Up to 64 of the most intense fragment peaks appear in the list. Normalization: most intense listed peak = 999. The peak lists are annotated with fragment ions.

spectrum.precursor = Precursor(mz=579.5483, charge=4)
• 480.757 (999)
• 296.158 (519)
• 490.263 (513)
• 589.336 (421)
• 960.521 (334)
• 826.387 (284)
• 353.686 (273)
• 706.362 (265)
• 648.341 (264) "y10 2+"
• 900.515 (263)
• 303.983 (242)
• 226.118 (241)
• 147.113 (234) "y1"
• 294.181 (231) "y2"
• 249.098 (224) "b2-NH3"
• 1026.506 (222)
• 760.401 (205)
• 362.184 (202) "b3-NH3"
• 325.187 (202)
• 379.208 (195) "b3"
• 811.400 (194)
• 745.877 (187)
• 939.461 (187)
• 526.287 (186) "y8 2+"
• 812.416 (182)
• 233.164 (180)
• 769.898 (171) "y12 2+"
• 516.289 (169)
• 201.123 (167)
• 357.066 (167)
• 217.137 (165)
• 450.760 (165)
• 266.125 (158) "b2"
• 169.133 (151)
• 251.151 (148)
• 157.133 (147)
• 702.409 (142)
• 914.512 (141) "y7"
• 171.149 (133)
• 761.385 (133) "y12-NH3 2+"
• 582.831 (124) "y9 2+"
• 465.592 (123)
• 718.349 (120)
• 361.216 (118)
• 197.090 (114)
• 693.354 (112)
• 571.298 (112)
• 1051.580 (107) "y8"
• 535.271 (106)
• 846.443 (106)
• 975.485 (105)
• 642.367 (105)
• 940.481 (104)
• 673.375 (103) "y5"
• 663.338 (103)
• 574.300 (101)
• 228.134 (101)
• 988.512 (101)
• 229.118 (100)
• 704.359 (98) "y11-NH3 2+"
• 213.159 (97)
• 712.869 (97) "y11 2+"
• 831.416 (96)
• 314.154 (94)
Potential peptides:
1. QHLINGNNEMLHQIELHFK: near certain, 99%
PTMs: none
Elemental formula: C102H159N31O29S
Monoisotopic mass: 2314.1641 Da
Error: +0.0 ppm
Matched intensity: 22%
Observed mass: 2314.164 Da
Order taken from the database: Q1-H2, I4-N7, Q13-I14, E15-H17

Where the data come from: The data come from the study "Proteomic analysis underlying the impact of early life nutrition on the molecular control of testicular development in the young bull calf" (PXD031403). Sample: Bos taurus. The sample: material: testes parenchyma. Protease for the digest: trypsin. Recorded with HCD fragmentation (instrument: Q Exactive).